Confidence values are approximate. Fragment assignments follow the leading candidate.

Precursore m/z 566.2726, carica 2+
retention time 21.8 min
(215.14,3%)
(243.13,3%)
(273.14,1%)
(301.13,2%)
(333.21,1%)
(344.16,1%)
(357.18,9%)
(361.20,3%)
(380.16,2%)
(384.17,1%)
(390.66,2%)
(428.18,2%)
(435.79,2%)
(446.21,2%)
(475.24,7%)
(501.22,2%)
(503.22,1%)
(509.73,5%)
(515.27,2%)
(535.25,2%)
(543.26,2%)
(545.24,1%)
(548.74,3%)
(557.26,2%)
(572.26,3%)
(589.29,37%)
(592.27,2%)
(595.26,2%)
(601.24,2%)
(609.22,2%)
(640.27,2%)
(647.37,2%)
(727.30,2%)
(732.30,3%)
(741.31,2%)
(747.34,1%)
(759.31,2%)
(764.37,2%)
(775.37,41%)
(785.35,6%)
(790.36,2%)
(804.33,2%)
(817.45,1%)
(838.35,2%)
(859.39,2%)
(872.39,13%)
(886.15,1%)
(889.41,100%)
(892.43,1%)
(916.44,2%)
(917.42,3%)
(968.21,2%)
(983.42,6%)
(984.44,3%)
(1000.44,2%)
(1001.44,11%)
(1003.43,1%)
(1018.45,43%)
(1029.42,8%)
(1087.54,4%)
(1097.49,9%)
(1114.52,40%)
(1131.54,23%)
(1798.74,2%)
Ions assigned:
- 361.20: y2 +WR
- 475.24: y3 +N
- 589.29: y4 +N
- 775.37: y5 +W
- 889.41: y6 +N
- 1018.45: y7 +E
- 509.73: y7²⁺
- 243.13: b2 +IE
- 357.18: b3 +N
- 543.26: b4 +W
- 572.26: y4-NH3
- 872.39: y6-NH3
- 1000.44: y7-H2O
- 1001.44: y7-NH3
- 501.22: y7-NH3²⁺
- 640.27: b5-NH3
- 215.14: a2
- 515.27: a4
- 557.26: parent-H2O²⁺
- 1131.54: parent
Suggested sequence: IENWNNWR
Assignment confidence: 99%
Mods: none
Mass error: +4.3 ppm
Intensity explained: 69%
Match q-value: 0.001
Termini: one end was not made by the enzyme
Order not fixed by the main ion series: W7-R8

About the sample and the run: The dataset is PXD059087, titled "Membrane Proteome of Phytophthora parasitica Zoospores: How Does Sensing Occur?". Sample from Phytophthora nicotianae. Recorded for this sample: material: zoospore flagella membrane fraction; time: zoospore stage; medium: V8 liquid medium, then 2% water agar for 7 days, zoospores released in water; extract: membrane-enriched (Mem-PER), SDS-PAGE gel band in-gel tryptic digest. The protease used was trypsin. Instrument for these spectra: timsTOF Pro.